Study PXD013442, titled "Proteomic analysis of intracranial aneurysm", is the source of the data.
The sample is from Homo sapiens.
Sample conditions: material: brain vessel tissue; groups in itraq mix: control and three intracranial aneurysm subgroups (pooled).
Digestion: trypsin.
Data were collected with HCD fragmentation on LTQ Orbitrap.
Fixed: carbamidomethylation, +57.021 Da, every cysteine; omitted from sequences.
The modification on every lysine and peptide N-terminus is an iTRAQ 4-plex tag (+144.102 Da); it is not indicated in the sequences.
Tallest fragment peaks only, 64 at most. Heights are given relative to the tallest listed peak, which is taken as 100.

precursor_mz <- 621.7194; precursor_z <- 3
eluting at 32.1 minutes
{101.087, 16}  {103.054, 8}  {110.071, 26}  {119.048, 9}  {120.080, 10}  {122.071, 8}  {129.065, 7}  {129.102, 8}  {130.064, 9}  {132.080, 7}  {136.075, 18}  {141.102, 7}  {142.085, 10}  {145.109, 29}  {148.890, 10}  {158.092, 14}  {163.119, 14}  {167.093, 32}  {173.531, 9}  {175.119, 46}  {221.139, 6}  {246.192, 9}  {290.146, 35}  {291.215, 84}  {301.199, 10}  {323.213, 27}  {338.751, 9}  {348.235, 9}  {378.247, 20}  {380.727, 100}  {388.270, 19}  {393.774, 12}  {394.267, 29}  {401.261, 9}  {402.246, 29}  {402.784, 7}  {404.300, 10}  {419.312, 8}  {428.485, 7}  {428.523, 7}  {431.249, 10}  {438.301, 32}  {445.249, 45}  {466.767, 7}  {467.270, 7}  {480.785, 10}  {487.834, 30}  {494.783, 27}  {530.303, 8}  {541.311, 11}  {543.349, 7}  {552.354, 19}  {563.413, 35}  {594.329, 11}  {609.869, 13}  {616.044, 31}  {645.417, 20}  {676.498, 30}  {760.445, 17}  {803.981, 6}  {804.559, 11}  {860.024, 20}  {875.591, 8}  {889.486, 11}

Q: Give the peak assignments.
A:
145.109: intact tag
291.215: y1
323.213: b3(2+)
338.751: y3(2+)
380.727: b4(2+)
394.267: y4-NH3(2+)
402.784: y4(2+)
438.301: y5(2+)
445.249: b5(2+)
487.834: y6(2+)
494.783: b6(2+)
530.303: b7(2+)
543.349: y7-H2O(2+)
552.354: y7(2+)
563.413: y2
594.329: b8(2+)
609.869: y8(2+)
616.044: p-NH3(3+)
645.417: b3
676.498: y3
760.445: b4
804.559: y4
875.591: y5
889.486: b5

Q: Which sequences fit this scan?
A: LKDDEVAQLKK
Estimated confidence: 99%
Other possibilities: none found

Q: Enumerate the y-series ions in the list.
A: y1, y2, y3, y4, y5, y6, y7 and y8.

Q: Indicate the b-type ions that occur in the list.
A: b3, b4, b5, b6, b7 and b8.

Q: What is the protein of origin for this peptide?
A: L-lactate dehydrogenase B chain (LDHB, P07195), residues 309 to 319.